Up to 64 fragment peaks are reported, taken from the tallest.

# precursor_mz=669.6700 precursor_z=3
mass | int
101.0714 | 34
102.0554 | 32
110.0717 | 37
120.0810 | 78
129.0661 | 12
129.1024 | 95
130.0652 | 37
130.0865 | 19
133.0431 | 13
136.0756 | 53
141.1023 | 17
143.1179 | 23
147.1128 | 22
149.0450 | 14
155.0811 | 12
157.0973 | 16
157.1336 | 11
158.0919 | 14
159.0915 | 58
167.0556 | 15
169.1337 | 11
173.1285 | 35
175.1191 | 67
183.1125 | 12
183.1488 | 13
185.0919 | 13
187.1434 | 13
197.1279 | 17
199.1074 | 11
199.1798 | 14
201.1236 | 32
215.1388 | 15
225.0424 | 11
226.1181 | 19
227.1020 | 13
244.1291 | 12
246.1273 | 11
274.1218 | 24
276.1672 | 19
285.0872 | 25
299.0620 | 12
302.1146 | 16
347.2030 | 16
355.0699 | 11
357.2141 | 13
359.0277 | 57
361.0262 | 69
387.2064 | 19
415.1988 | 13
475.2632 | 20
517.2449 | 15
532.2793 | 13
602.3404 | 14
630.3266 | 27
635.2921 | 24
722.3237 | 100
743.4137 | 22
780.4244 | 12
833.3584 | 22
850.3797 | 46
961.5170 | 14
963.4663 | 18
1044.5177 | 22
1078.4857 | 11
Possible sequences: {"DKIC[Carbamidomethyl]IIWDLQSC[Carbamidomethyl]QATR": 0.90}
Intensity explained: 40%; Backbone bonds with an ion: 14 of 15; Species: Homo sapiens
Peak labels:
101.0714: imm. Q
133.0431: imm. C(cam)
158.0919: y1-NH3
159.0915: imm. W
175.1191: y1
226.1181: b2-H2O
227.1020: b2-NH3
244.1291: b2
276.1672: y2
347.2030: y3
357.2141: b3
387.2064: int. IC[Carbamidomethyl]I
415.1988: int. IWD
475.2632: y4
517.2449: b4
630.3266: b5
635.2921: y5
722.3237: y6
743.4137: b6
833.3584: y7-NH3
850.3797: y7
963.4663: y8
1044.5177: b8
1078.4857: y9

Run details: The sample comes from Homo sapiens. Sample details: material: peripheral blood mononuclear cells; treatment: untreated control; extract: nuclear proteins; method: Q Exactive LC-MS/MS. The peptides come from proteins digested with trypsin. Spectra were acquired by HCD fragmentation.